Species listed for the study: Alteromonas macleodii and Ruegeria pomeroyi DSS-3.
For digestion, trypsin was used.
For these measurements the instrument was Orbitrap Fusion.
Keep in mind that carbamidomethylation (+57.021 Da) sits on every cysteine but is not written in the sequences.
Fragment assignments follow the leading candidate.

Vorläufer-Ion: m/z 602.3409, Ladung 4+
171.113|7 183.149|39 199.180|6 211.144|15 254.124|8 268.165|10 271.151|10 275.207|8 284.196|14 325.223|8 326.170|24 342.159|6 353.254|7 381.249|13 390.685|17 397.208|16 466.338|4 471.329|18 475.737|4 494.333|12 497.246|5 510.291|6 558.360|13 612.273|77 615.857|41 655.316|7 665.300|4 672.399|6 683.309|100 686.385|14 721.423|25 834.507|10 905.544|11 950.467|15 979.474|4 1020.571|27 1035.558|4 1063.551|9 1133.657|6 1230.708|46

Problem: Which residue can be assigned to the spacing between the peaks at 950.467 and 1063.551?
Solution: Peak-to-peak difference 113.084; matches leucine or isoleucine (L/I), residue mass 113.084.

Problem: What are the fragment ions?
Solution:
275.207 → y2
471.329 → y4
558.360 → y5
721.423 → y6
834.507 → y7
905.544 → y8
1020.571 → y9
1133.657 → y10
1230.708 → y11
615.857 → y11^2
672.399 → y12^2
271.151 → b2
497.246 → b4
612.273 → b5
683.309 → b6
342.159 → b6^2
390.685 → b7^2
950.467 → b9
475.737 → b9^2
1063.551 → b10
254.124 → b2-NH3
665.300 → b6-H2O
655.316 → a6
1035.558 → a10
171.113 → internal IG
183.149 → internal PI-CO
211.144 → internal PI
268.165 → internal PIG
284.196 → internal IGL
325.223 → internal PVK
326.170 → internal PID
381.249 → internal PIGL
397.208 → internal DAPI
494.333 → internal PIGLI
510.291 → internal PIDAI

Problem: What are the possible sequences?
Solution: NRPEDAPIGLIPIDAIYSPVKK
Reliability: 0.99

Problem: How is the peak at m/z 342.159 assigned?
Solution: The m/z 342.159 peak is b6^2, meaning the first 6 residues (NRPEDA), charge 2+.

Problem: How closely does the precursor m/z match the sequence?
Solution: Calculated m/z: 602.3402; error: +1.1 ppm.

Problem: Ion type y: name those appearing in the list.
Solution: y2, y4, y5, y6, y7, y8, y9, y10, y11 and y12.

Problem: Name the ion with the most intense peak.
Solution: m/z 683.309 corresponds to b6, i.e. the first 6 residues (NRPEDA), charge 1+.